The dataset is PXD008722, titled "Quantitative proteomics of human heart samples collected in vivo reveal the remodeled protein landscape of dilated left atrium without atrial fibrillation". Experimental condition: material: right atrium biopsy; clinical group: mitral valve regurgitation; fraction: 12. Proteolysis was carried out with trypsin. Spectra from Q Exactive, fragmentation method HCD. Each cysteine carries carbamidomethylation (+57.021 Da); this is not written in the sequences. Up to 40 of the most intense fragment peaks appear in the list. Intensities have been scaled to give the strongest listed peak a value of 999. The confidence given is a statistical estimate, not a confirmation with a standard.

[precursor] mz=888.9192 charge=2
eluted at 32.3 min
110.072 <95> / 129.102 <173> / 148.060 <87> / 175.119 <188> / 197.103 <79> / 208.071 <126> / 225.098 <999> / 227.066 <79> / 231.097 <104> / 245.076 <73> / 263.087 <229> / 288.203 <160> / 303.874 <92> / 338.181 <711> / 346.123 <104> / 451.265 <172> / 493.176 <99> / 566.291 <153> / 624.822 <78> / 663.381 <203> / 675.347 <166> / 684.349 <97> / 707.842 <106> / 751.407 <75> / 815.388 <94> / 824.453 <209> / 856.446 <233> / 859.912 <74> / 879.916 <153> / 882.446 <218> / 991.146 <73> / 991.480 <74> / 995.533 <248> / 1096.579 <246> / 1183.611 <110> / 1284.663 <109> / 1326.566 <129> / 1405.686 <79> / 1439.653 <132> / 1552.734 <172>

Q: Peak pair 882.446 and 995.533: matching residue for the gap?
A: The residue matching the gap of 113.087 is leucine or isoleucine (L/I), residue mass 113.084.

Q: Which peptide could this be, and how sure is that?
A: SHLIDKGMLTSTTEDE
Confidence in the match: 99%

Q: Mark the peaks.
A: b2 = 225.098 | b3 = 338.181 | b9 = 995.533 | b10 = 1096.579 | y2 = 263.087 | b8 = 882.446 | b4 = 451.265 | y14 = 1552.734 | p-H2O 2+ = 879.916 | b5 = 566.291 | y13 = 1439.653 | y12 = 1326.566 | b11 = 1183.611 | b12 = 1284.663 | int TED = 346.123 | int TE = 231.097 | y4 = 493.176 | b13-H2O 2+ = 684.349 | H immonium = 110.072 | b15 2+ = 815.388 | y1 = 148.060 | a2 = 197.103 | b7 = 751.407 | y2-H2O = 245.076